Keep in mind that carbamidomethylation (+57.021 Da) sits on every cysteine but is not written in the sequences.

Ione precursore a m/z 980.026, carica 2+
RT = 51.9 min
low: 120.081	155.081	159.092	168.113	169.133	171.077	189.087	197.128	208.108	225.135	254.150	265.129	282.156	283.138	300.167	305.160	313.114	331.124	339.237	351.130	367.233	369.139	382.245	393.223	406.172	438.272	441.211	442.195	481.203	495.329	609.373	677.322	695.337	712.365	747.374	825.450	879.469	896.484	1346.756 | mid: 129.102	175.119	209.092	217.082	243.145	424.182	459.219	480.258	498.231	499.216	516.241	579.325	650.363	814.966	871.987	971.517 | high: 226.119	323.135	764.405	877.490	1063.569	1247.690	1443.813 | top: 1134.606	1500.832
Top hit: TDNKGPVLAWINAVSAFR
ID confidence: 99%
Monoisotopic mass: 1958.0374 Da; Share of listed intensity explained: 77%; Protein match: Beta-Ala-His dipeptidase (CNDP1, Q96KN2); Position in protein: 164-181; Protein's organism: Homo sapiens; Precursor neutral mass: 1958.037 Da
Fragment assignments: 175.119 y1, 393.223 y3, 480.258 y4, 579.325 y5, 650.363 y6, 764.405 y7, 877.490 y8, 1063.569 y9, 1134.606 y10, 1247.690 y11, 1346.756 y12, 1443.813 y13, 1500.832 y14, 814.966 y15^2, 871.987 y16^2, 217.082 b2, 331.124 b3, 459.219 b4, 516.241 b5, 712.365 b7, 825.450 b8, 896.484 b9, 305.160 y2-NH3, 747.374 y7-NH3, 313.114 b3-H2O, 441.211 b4-H2O, 442.195 b4-NH3, 498.231 b5-H2O, 499.216 b5-NH3, 695.337 b7-NH3, 189.087 a2, 971.517 parent-NH3^2, 155.081 int(GP), 169.133 int(PV-CO), 197.128 int(PV), 243.145 int(NK), 254.150 int(GPV), 300.167 int(NKG), 367.233 int(GPVL), 382.245 int(KGPV), 120.081 imm F, 159.092 imm W

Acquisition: Sample origin: Homo sapiens. Fragmentation used: HCD.